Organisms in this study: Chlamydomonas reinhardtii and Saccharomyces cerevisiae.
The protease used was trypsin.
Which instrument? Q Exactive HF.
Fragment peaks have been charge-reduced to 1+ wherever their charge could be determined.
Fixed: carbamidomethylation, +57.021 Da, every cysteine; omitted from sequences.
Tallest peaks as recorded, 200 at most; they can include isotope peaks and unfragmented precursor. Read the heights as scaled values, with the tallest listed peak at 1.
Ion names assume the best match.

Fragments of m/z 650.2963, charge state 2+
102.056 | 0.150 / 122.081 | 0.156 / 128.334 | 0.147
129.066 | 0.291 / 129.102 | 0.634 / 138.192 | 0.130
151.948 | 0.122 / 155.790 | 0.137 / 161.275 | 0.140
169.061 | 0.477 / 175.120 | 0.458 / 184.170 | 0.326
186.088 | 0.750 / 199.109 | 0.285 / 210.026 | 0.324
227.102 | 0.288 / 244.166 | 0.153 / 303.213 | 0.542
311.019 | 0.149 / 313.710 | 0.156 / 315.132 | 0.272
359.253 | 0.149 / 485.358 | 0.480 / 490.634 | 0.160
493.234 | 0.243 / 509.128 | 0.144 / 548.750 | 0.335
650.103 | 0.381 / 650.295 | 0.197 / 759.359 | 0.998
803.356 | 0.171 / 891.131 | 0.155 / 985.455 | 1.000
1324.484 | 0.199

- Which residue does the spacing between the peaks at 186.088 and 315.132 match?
  The gap is 129.044, which matches glutamate (E), residue mass 129.043.

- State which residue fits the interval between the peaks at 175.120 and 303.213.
  The difference is 128.093, which corresponds to lysine (K), residue mass 128.095.

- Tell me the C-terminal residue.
  Residue: arginine (R).

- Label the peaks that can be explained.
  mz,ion
175.120,y1
303.213,y2
759.359,y6
985.455,y8
493.234,y8^2+
186.088,b2
315.132,b3
548.750,y9-H2O^2+
169.061,b2-NH3
650.295,precursor^2+
199.109,EP-CO internal
227.102,EP internal
102.056,imm E

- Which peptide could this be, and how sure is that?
  GQEPEPEDDKR (firm, 98%)

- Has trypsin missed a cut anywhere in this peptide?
  1 left uncut: after K10.

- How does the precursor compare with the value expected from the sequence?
  The m/z calculates to 650.2942, so the error is +3.2 ppm.

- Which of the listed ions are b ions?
  b2 and b3.

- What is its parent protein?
  Putative ATP-dependent RNA helicase YLR419W (YLR419W, Q06698, Saccharomyces cerevisiae), residues 32 to 42.